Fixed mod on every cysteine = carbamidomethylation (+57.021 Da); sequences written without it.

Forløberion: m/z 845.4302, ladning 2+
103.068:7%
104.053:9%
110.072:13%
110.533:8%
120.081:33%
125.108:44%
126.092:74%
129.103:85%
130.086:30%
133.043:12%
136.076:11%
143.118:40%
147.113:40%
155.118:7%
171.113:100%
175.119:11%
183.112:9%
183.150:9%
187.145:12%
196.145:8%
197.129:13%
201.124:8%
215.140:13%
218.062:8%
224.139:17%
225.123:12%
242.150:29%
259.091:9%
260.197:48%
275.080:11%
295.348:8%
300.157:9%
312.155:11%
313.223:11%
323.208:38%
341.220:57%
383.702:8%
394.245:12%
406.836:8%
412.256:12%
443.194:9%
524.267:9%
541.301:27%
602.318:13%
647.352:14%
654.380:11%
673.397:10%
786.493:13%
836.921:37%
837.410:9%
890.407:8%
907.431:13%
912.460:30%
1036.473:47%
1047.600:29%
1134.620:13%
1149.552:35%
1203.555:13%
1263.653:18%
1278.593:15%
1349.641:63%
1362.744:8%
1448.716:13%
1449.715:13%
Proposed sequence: [Acetyl]-KAVAEIEEMCNILK - 90%
Molecular formula: C72H124N18O24S2
Theoretical neutral mass: 1688.8477 Da
Error: -1.1 ppm
Protein match: Glycine amidinotransferase, mitochondrial (GATM, P50440)
Protein's organism: Homo sapiens
Order not fixed by the main ion series: N11-I12
Annotated peaks: M immonium (104.053), y1-H2O (129.103), y1-NH3 (130.086), C(cam) immonium (133.043), a1 (143.118), y1 (147.113), b1 (171.113), b2-H2O (224.139), b2-NH3 (225.123), b2 (242.150), internal EE (259.091), y2 (260.197), internal CN (275.080), internal VAE (300.157), a3 (313.223), b3-H2O (323.208), b3 (341.220), b7-NH3++ (383.702), b4-H2O (394.245), b4 (412.256), b5-NH3 (524.267), b5 (541.301), y5 (647.352), b6 (654.380), precursor-NH3++ (836.921), y7-NH3 (890.407), y7 (907.431), b8 (912.460), y8 (1036.473), y9 (1149.552), b10 (1203.555), y10 (1278.593), y11 (1349.641), y12 (1448.716), y12 isotope (1449.715)

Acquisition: The sample was obtained from Homo sapiens. Recorded for this sample: run type: fraction series; material: kidney cortex biopsy, pooled; fraction: gel slice 14. Proteins were cut into peptides with trypsin. Instrument of acquisition: Q Exactive HF.